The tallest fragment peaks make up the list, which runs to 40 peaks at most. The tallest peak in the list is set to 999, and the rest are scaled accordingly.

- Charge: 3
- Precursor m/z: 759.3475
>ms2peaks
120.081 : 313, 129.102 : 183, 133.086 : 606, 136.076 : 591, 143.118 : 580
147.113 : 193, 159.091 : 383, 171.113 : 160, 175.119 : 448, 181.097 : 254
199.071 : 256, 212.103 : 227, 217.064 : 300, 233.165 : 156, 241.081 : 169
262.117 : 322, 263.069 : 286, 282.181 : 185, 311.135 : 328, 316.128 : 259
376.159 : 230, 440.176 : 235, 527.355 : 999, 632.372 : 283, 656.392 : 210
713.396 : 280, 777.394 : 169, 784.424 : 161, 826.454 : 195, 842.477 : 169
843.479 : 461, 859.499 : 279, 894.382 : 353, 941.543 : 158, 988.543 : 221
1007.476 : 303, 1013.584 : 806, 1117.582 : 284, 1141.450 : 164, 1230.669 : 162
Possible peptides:
* M(+15.99)DPNEGQEELEEVQSELKR - high, 90%
Mods: oxidation on M1 | Formula: C92H150N26O39S | Mass error: -3.0 ppm | Cleavages seen: 7 of 18 | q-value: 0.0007 | Order not shown by the fragments: M1-D2, P3-E9, V13-Q14, S15-K18
Interpreted peaks: y1 at 175.119, b2-CH4SO at 199.071, b2 at 263.069, y5 at 632.372, y7-NH3 at 842.477, y7 at 859.499, y8 at 988.543, y9 at 1117.582, b10-H2O at 1141.450, y10 at 1230.669

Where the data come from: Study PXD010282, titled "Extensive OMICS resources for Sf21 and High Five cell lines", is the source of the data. Species in the dataset: Spodoptera frugiperda and Trichoplusia ni. Recorded for this sample: strain: Sf21; material: cells; extract: tryptic peptides, high pH reversed-phase prefractionated; method: MaxQuant Andromeda peak list, HCD FTMS. Cleaved with trypsin. Peaks come from MaxQuant's processed lists, in which most multiply charged fragments are given as 1+.